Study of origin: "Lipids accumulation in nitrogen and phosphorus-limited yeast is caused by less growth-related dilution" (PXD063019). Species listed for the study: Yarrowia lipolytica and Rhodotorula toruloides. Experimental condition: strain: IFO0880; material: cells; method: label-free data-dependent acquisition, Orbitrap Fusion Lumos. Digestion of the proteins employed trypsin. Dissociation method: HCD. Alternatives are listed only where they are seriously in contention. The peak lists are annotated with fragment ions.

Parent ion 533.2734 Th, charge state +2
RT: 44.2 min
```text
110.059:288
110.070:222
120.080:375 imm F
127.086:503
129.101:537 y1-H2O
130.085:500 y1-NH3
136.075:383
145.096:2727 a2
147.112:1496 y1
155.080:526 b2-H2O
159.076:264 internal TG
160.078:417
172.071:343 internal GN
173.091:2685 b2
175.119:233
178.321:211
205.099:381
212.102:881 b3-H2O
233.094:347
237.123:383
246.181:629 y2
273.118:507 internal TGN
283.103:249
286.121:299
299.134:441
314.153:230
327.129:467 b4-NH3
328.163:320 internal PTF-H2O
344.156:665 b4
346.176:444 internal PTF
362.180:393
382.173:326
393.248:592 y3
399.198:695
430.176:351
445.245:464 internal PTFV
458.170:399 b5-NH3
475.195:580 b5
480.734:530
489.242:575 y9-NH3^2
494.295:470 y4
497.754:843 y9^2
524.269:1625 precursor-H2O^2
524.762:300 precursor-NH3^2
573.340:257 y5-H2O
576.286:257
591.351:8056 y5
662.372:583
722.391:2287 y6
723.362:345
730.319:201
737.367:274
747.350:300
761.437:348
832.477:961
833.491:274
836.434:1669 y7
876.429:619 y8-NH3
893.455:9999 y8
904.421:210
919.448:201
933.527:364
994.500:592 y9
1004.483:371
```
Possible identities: {"ATGNMPTFVK": "confident"}
Mods: none | Theoretical neutral mass: 1064.5325 Da | Precursor mass error: -0.2 ppm | Explained intensity: 79% | Bond coverage: 9 of 9 | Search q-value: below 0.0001 | Measured neutral mass: 1064.532 Da | Peptide ends: one end was not made by the enzyme | Residues the ladder does not order: none